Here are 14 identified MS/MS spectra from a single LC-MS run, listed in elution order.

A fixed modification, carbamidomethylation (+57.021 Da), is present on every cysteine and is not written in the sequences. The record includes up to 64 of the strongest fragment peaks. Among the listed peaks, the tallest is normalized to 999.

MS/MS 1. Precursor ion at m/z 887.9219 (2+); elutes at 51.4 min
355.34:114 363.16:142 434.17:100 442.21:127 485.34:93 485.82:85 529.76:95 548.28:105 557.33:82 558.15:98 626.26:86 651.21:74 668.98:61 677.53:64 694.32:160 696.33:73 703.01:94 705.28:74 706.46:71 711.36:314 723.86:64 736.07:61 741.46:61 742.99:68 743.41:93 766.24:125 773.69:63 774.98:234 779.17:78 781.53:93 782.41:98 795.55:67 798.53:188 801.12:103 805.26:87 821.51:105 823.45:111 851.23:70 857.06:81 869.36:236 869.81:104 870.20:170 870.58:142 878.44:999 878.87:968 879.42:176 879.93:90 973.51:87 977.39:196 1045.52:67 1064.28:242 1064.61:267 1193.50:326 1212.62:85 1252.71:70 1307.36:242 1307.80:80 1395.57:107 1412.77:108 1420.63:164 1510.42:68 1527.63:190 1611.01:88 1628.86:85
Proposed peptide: LIQLNESGDQENADTK
ID confidence: confident, 99%
Monoisotopic mass: 1773.8381 Da; Precursor error: -5.0 ppm; Share of listed intensity explained: 46%; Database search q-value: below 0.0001
Assignments:
| m/z | ion |
|---|---|
| 878.44 | parent-H2O++ |
| 1193.50 | y11+ |
| 711.36 | b6+ |
| 1064.61 | y10+ |
| 1307.36 | y12+ |
| 774.98 | y14++ |
| 977.39 | y9+ |
| 1527.63 | b14+ |
| 798.53 | b7+ |
| 1420.63 | y13+ |
| 694.32 | b6-NH3+ |
| 363.16 | y3+ |
| 355.34 | b3+ |
| 1412.77 | b13+ |
| 1395.57 | b13-NH3+ |
| 548.28 | y5+ |
| 434.17 | y4+ |
| 781.53 | b7-NH3+ |
| 805.26 | y7+ |
| 1628.86 | b15+ |
| 677.53 | y6+ |

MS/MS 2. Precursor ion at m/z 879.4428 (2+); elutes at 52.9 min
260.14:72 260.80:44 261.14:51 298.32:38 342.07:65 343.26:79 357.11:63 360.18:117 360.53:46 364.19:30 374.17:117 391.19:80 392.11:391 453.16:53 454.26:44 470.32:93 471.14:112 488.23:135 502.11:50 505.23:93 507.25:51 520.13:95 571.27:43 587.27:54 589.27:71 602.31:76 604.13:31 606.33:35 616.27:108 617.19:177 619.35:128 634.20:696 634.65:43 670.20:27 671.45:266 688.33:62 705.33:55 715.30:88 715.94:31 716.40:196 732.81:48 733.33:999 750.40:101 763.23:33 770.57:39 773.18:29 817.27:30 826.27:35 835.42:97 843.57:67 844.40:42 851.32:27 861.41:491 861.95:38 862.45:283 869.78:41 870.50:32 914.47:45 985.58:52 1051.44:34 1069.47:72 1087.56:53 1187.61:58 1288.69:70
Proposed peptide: TPEAATSDAGSVPVQVTK
ID confidence: probable, 90%
Monoisotopic mass: 1756.8843 Da; Precursor error: -7.5 ppm; Share of listed intensity explained: 13%; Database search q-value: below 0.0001
Assignments:
| m/z | ion |
|---|---|
| 671.45 | y6+ |
| 470.32 | b5+ |
| 1069.47 | b12-H2O+ |
| 1288.69 | y13+ |
| 1187.61 | y12+ |
| 1087.56 | b12+ |
| 985.58 | y10+ |
| 914.47 | y9+ |
| 571.27 | b6+ |
| 770.57 | y7+ |
| 826.27 | b9-H2O+ |
| 870.50 | parent-H2O++ |
| 715.94 | y15++ |
| 773.18 | b8+ |

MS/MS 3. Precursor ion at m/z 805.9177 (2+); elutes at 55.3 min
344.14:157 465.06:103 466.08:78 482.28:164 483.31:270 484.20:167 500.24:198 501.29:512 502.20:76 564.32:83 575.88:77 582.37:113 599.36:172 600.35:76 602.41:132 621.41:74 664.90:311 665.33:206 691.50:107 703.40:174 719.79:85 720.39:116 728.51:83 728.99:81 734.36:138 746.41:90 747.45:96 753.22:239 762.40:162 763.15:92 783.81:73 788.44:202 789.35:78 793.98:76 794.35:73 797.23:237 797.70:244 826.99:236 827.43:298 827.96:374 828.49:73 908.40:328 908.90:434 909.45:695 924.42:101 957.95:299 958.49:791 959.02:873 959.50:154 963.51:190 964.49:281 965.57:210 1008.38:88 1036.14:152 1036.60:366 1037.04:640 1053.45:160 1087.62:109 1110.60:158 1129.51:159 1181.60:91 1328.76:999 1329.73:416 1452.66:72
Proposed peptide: GPQPGSGEVVTTPSGLK
ID confidence: probable, 90%
Monoisotopic mass: 1609.8312 Da; Precursor error: -6.4 ppm; Share of listed intensity explained: 27%; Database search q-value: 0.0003
Assignments:
| m/z | ion |
|---|---|
| 1328.76 | y14+ |
| 501.29 | y5+ |
| 1329.73 | y14+ 13C |
| 908.40 | b10+ |
| 664.90 | y14++ |
| 483.31 | y5-H2O+ |
| 797.23 | parent-H2O++ |
| 703.40 | y7+ |
| 1110.60 | b12+ |
| 602.41 | y6+ |
| 1087.62 | y11+ |
| 564.32 | b7-NH3+ |
| 728.99 | y15++ |
| 502.20 | y5+ 13C |

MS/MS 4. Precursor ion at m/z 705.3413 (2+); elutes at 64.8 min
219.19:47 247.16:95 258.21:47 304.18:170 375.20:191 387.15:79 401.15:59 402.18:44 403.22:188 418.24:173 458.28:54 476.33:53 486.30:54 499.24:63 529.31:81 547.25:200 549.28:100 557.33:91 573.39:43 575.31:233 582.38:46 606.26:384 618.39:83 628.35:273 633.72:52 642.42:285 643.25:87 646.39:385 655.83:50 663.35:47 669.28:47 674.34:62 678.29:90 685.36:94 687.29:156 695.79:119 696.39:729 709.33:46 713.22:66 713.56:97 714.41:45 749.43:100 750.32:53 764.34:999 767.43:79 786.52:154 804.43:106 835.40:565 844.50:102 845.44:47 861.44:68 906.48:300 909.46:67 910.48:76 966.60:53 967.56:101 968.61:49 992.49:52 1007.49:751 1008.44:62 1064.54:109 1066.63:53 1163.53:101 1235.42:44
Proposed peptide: VFGVTAAGTGMNER
ID confidence: confident, 99%
Monoisotopic mass: 1408.6769 Da; Precursor error: -6.3 ppm; Share of listed intensity explained: 73%; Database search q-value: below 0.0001
Assignments:
| m/z | ion |
|---|---|
| 764.34 | y7+ |
| 1007.49 | y10+ |
| 696.39 | parent-H2O++ |
| 835.40 | y8+ |
| 646.39 | b7+ |
| 606.26 | y5+ |
| 906.48 | y9+ |
| 628.35 | b7-H2O+ |
| 575.31 | b6+ |
| 547.25 | a6+ |
| 375.20 | a4+ |
| 403.22 | b4+ |
| 418.24 | y3+ |
| 304.18 | y2+ or b3+ |
| 786.52 | b9-H2O+ |
| 804.43 | b9+ |
| 1163.53 | y12+ |
| 549.28 | y4+ |
| 247.16 | b2+ |
| 685.36 | b8-H2O+ |
| 557.33 | b6-H2O+ |
| 618.39 | a7+ |
| 861.44 | b10+ |
| 1008.44 | y10+ 13C |
| 401.15 | y3-NH3+ |
| 486.30 | b5-H2O+ |
| 476.33 | a5+ |
| 992.49 | b11+ |
| 655.83 | y13++ |
| 219.19 | a2+ |
| 582.38 | y12++ |

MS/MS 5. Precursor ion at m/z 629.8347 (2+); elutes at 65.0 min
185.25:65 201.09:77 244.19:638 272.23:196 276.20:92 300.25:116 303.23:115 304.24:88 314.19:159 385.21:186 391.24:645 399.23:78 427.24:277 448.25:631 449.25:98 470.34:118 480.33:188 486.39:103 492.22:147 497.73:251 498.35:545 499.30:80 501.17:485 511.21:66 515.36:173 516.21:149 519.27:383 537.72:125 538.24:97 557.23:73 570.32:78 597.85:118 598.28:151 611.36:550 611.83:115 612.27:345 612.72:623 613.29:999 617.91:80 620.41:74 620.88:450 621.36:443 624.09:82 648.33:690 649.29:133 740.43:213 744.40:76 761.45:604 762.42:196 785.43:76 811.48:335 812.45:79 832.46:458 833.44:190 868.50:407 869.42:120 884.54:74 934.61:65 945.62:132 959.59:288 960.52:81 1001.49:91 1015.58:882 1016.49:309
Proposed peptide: LAELAIEAGM[Oxidation]PK
ID confidence: confident, 99%
Monoisotopic mass: 1257.6639 Da; Precursor error: -7.2 ppm; Share of listed intensity explained: 61%; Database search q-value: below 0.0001
Assignments:
| m/z | ion |
|---|---|
| 1015.58 | b10+ |
| 648.33 | y6+ |
| 391.24 | y3+ |
| 244.19 | y2+ |
| 448.25 | y4+ |
| 761.45 | y7+ |
| 611.36 | b6+ |
| 498.35 | b5+ |
| 832.46 | y8+ |
| 620.88 | parent-H2O++ |
| 868.50 | b9+ |
| 519.27 | y5+ |
| 811.48 | b8+ |
| 1016.49 | b10+ 13C |
| 427.24 | b4+ |
| 740.43 | b7+ |
| 762.42 | y7+ 13C |
| 833.44 | y8+ 13C |
| 480.33 | b5-H2O+ |
| 314.19 | b3+ |
| 649.29 | y6+ 13C |
| 945.62 | y9+ |
| 537.72 | y10++ |
| 869.42 | b9+ 13C |
| 470.34 | a5+ |
| 449.25 | y4+ 13C |
| 499.30 | b5+ 13C |
| 812.45 | b8+ 13C |
| 399.23 | a4+ |
| 744.40 | y7-NH3+ |
| 185.25 | b2+ |

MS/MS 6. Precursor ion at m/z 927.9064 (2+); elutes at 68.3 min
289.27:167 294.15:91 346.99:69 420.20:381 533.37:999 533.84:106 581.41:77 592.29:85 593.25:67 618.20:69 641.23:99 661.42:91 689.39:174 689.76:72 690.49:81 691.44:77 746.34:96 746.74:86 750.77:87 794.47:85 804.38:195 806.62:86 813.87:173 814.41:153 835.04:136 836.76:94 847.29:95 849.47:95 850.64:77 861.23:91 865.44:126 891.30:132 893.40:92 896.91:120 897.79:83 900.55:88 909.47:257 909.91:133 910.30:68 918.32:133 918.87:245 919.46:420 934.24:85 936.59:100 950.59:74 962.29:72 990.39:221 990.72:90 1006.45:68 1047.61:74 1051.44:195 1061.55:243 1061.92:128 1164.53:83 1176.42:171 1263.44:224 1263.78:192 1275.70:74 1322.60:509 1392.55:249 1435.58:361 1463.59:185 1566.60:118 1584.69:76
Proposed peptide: VEYAESDAADDGVIMNR
ID confidence: confident, 99%
Monoisotopic mass: 1853.8102 Da; Precursor error: -6.4 ppm; Share of listed intensity explained: 61%; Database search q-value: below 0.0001
Assignments:
| m/z | ion |
|---|---|
| 533.37 | y4+ |
| 1322.60 | b13+ |
| 919.46 | y8+ |
| 420.20 | y3+ |
| 1435.58 | b14+ |
| 1392.55 | y13+ |
| 918.87 | parent-H2O++ |
| 1061.55 | y10+ |
| 1263.44 | y12+ |
| 990.39 | y9+ |
| 804.38 | y7+ |
| 1051.44 | b10+ |
| 1463.59 | y14+ |
| 689.39 | y6+ |
| 813.87 | y15++ |
| 1176.42 | y11+ |
| 289.27 | y2+ |
| 918.32 | b9-H2O+ |
| 865.44 | b8+ |
| 1566.60 | b15+ |
| 936.59 | b9+ |
| 847.29 | b8-H2O+ |
| 661.42 | b6-H2O+ |
| 592.29 | b5+ |
| 794.47 | b7+ |

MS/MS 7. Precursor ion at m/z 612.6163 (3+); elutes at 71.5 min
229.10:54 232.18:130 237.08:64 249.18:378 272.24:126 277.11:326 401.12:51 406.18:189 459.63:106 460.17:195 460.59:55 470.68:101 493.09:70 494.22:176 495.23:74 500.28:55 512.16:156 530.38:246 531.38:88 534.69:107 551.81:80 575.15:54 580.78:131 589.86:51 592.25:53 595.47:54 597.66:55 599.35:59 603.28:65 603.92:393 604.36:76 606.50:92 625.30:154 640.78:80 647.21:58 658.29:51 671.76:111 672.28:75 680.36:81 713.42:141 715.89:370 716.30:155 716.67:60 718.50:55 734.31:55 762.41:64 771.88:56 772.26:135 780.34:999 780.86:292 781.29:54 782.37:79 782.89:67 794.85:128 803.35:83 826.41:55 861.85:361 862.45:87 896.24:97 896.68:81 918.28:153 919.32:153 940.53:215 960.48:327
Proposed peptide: IYESM[Oxidation]QKPAFMFDGR
ID confidence: confident, 99%
Monoisotopic mass: 1834.8382 Da; Precursor error: -6.1 ppm; Share of listed intensity explained: 46%; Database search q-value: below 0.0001
Assignments:
| m/z | ion |
|---|---|
| 780.34 | y13++ |
| 249.18 | a2+ |
| 715.89 | y12++ |
| 861.85 | y14++ |
| 277.11 | b2+ |
| 940.53 | y8+ |
| 406.18 | b3+ |
| 494.22 | y4+ |
| 625.30 | y5+ |
| 772.26 | y6+ |
| 232.18 | y2+ |
| 671.76 | b11++ |
| 534.69 | y9++ |
| 470.68 | y8++ |
| 606.50 | b10++ |
| 803.35 | b13++ |
| 495.23 | y4+ 13C |
| 493.09 | b4+ |

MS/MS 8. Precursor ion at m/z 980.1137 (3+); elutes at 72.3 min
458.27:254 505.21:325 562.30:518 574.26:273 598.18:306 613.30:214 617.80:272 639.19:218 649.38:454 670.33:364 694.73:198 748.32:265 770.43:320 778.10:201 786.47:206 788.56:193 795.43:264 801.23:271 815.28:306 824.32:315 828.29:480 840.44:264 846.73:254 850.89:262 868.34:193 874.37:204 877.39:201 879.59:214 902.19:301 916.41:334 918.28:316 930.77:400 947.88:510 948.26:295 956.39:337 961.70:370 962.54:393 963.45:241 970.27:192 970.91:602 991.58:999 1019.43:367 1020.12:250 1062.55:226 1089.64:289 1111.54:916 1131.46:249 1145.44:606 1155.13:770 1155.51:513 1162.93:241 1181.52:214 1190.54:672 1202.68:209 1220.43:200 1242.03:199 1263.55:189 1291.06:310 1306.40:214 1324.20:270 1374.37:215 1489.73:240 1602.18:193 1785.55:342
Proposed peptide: SEVNEASPSPEGVGHAAVSAAGGEVSGGSEGR
ID confidence: probable, 90%
Monoisotopic mass: 2937.3336 Da; Precursor error: -4.9 ppm; Share of listed intensity explained: 42%; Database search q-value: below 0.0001
Assignments:
| m/z | ion |
|---|---|
| 991.58 | y11+ |
| 1111.54 | y25++ |
| 1155.13 | y26++ |
| 1190.54 | y27++ |
| 1145.44 | b25++ |
| 970.91 | y22++ |
| 562.30 | y6+ |
| 828.29 | y19++ |
| 649.38 | y7+ |
| 1019.43 | y23++ |
| 505.21 | y5+ |
| 770.43 | y26+++ |
| 748.32 | y8+ |
| 850.89 | b18-H2O++ |
| 1062.55 | y12+ |
| 613.30 | b6-NH3+ |
| 1202.68 | y14-H2O+ |
| 786.47 | a8+ |
| 877.39 | y9+ |
| 1220.43 | y14+ |

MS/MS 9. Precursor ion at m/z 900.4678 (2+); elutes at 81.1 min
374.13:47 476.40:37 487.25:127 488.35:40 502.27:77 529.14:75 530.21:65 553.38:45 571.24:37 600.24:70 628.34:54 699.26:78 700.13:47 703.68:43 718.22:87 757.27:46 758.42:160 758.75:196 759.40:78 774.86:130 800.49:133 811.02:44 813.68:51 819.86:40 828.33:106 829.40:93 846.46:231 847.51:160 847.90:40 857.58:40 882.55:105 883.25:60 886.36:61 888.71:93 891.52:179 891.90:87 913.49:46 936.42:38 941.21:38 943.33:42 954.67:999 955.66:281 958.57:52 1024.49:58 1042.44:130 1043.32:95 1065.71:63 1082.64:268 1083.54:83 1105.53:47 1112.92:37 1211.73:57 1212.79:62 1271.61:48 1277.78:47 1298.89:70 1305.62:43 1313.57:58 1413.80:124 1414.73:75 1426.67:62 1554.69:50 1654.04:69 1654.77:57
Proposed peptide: AESVDSEQPVGTILQVK
ID confidence: confident, 99%
Monoisotopic mass: 1798.9313 Da; Precursor error: -5.7 ppm; Share of listed intensity explained: 67%; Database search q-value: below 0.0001
Assignments:
| m/z | ion |
|---|---|
| 954.67 | y9+ |
| 955.66 | y9+ 13C |
| 1082.64 | y10+ |
| 846.46 | b8+ |
| 758.75 | y7+ |
| 891.52 | parent-H2O++ |
| 847.51 | b8+ 13C |
| 800.49 | y15++ |
| 1042.44 | b10+ |
| 487.25 | y4+ |
| 1413.80 | y13+ |
| 828.33 | b8-H2O+ |
| 1043.32 | b10+ 13C |
| 718.22 | b7+ |
| 1083.54 | y10+ 13C |
| 502.27 | b5+ |
| 1414.73 | y13+ 13C |
| 600.24 | y5+ |
| 1298.89 | y12+ |
| 1654.04 | b16+ |
| 1065.71 | y10-NH3+ |
| 1426.67 | b14+ |
| 1024.49 | b10-H2O+ |
| 1313.57 | b13+ |
| 1211.73 | y11+ |
| 1554.69 | b15+ |
| 374.13 | y3+ |
| 943.33 | b9+ |
| 488.35 | y4+ 13C |
| 857.58 | y8+ |
| 571.24 | b6-H2O+ |

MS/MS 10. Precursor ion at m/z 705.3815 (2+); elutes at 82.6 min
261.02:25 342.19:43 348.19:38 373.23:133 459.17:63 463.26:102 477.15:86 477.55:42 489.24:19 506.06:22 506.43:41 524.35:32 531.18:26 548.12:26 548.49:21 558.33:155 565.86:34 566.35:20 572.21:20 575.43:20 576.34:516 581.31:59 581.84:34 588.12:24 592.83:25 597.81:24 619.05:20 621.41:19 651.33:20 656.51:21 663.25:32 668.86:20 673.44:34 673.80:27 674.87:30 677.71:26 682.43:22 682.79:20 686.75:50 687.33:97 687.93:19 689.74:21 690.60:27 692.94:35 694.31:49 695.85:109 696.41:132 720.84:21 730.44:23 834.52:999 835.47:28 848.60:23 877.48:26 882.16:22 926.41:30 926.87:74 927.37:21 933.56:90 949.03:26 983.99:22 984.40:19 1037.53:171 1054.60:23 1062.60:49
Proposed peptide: SFLEVPPPAVPEK
ID confidence: confident, 99%
Monoisotopic mass: 1408.7602 Da; Precursor error: -8.3 ppm; Share of listed intensity explained: 60%; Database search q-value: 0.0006
Assignments:
| m/z | ion |
|---|---|
| 834.52 | y8+ |
| 576.34 | b5+ |
| 1037.53 | b10+ |
| 558.33 | b5-H2O+ |
| 373.23 | y3+ |
| 696.41 | parent-H2O++ |
| 933.56 | y9+ |
| 477.15 | b4+ |
| 459.17 | b4-H2O+ |
| 1062.60 | y10+ |
| 348.19 | b3+ |
| 673.44 | b6+ |
| 835.47 | y8+ 13C |

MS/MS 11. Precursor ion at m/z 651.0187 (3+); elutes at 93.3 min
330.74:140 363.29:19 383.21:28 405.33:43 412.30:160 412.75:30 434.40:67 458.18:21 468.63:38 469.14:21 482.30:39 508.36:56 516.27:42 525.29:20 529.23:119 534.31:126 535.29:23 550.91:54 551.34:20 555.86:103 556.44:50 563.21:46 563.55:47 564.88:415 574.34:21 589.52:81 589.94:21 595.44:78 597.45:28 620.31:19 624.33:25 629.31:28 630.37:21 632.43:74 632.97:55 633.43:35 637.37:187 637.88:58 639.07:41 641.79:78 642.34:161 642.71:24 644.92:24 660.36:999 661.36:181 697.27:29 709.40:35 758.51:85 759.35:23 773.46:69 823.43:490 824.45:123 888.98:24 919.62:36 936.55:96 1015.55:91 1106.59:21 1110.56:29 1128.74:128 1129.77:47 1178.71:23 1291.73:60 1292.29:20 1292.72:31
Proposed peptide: EKLYPTIGLLYPEATSR
ID confidence: confident, 99%
Monoisotopic mass: 1950.0462 Da; Precursor error: -6.1 ppm; Share of listed intensity explained: 70%; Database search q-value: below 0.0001
Assignments:
| m/z | ion |
|---|---|
| 660.36 | y6+ |
| 823.43 | y7+ |
| 564.88 | b10++ |
| 637.37 | b11-H2O++ |
| 661.36 | y6+ 13C |
| 642.34 | y6-H2O+ |
| 412.30 | y7++ |
| 330.74 | y6++ |
| 1128.74 | b10+ |
| 534.31 | b4+ |
| 824.45 | y7+ 13C |
| 555.86 | b10-H2O++ |
| 936.55 | y8+ |
| 1015.55 | b9+ |
| 434.40 | y4+ |
| 1291.73 | b11+ |
| 508.36 | b9++ |
| 1129.77 | b10+ 13C |
| 709.40 | y13++ |
| 888.98 | b16++ |
| 535.29 | b4+ 13C |
| 1106.59 | y10+ |
| 525.29 | y9++ |
| 363.29 | y3+ |

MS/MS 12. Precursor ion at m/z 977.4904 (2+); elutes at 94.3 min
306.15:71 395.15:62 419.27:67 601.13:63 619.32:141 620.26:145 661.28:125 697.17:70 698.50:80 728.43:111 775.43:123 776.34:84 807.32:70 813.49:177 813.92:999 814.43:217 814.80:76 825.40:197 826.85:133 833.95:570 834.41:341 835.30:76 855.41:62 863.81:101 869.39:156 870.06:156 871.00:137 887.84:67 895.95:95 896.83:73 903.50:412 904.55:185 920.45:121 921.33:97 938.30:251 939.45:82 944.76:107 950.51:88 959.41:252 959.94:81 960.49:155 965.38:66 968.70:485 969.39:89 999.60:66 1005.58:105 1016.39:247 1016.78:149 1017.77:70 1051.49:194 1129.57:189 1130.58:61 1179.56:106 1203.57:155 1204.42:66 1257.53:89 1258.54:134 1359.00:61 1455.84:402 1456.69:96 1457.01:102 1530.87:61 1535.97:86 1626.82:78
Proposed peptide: DTAPNPTQILQNNQLMR
ID confidence: confident, 99%
Monoisotopic mass: 1952.9738 Da; Precursor error: -3.9 ppm; Share of listed intensity explained: 47%; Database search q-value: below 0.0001
Assignments:
| m/z | ion |
|---|---|
| 833.95 | y14++ |
| 968.70 | parent-H2O++ |
| 903.50 | y7+ |
| 1455.84 | y12+ |
| 938.30 | b9+ |
| 1016.39 | y8+ |
| 825.40 | b8+ |
| 1051.49 | b10+ |
| 1129.57 | y9+ |
| 904.55 | y7+ 13C |
| 869.39 | y15++ |
| 661.28 | y5+ |
| 775.43 | y6+ |
| 920.45 | b9-H2O+ |
| 728.43 | y12++ |
| 1179.56 | b11+ |
| 1456.69 | y12+ 13C |
| 1257.53 | y10+ |
| 1535.97 | b14+ |
| 939.45 | b9+ 13C |
| 306.15 | y2+ |
| 697.17 | b7+ |
| 807.32 | b8-H2O+ |
| 419.27 | y3+ |
| 999.60 | y8-NH3+ |
| 1130.58 | y9+ 13C |

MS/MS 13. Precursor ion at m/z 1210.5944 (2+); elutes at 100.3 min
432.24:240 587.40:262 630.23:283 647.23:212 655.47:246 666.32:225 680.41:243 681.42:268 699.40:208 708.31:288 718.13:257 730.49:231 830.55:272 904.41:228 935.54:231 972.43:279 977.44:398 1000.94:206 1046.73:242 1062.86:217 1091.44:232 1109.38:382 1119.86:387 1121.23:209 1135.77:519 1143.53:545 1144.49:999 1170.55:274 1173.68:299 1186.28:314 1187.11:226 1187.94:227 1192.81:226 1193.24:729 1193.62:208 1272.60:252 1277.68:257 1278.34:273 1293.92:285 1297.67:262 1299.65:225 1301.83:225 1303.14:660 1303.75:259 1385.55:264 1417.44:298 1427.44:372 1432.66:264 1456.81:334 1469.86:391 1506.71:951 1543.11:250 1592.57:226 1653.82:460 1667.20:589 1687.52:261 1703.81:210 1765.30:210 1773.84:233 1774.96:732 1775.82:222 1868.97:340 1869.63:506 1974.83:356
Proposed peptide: YLEAAVNQDDASPSEISSLAALR
ID confidence: probable, 90%
Monoisotopic mass: 2419.1867 Da; Precursor error: -5.1 ppm; Share of listed intensity explained: 15%; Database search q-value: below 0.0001
Assignments:
| m/z | ion |
|---|---|
| 1143.53 | y11+ |
| 630.23 | y6+ |
| 972.43 | y19++ |
| 830.55 | y8+ or y16++ |
| 1277.68 | b12+ |
| 1046.73 | y10+ |
| 1773.84 | y17+ |
| 1091.44 | a10+ |
| 1301.83 | y13+ |
| 647.23 | b6+ |
| 1703.81 | b16+ |
| 699.40 | y7-H2O+ |

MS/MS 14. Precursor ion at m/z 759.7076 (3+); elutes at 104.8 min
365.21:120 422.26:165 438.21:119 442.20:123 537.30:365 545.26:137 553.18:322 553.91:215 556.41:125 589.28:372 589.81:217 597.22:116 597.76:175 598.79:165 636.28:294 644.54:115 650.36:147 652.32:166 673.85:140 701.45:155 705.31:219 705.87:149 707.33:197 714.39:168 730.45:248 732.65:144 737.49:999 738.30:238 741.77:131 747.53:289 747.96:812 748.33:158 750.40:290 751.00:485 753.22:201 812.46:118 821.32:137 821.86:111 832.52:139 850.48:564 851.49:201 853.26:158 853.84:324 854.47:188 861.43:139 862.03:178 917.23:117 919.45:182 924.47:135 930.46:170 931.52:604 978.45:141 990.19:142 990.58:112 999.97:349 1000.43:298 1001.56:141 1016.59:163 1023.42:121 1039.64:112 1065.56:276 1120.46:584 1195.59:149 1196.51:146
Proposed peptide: QGLMTTVHATTASQLTVDGSMK
ID confidence: confident, 99%
Monoisotopic mass: 2276.1141 Da; Precursor error: -5.7 ppm; Share of listed intensity explained: 31%; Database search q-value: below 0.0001
Assignments:
| m/z | ion |
|---|---|
| 737.49 | y7+ |
| 850.48 | y8+ |
| 537.30 | y5+ |
| 1000.43 | b20++ |
| 636.28 | y6+ |
| 1065.56 | y10+ |
| 738.30 | y7+ 13C |
| 705.31 | y14++ or b14-H2O++ |
| 862.03 | b17-H2O++ |
| 714.39 | b14++ or b7-NH3+ |
| 422.26 | y4+ |
| 650.36 | b13++ |
| 990.19 | y19++ |
| 978.45 | y9+ |
| 924.47 | y18++ |
| 365.21 | y3+ |
| 812.46 | b16-H2O++ |

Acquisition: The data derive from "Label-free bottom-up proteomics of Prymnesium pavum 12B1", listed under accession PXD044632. The sample is from Prymnesium parvum. Sample details: strain: 12B1; material: lyophilized cell pellet; extract: tryptic peptides (urea/SDS lysate). Peptides were produced with trypsin as the protease. Mass spectrometer Orbitrap Fusion, fragmentation CID. Fragment tolerance: 0.5 m/z.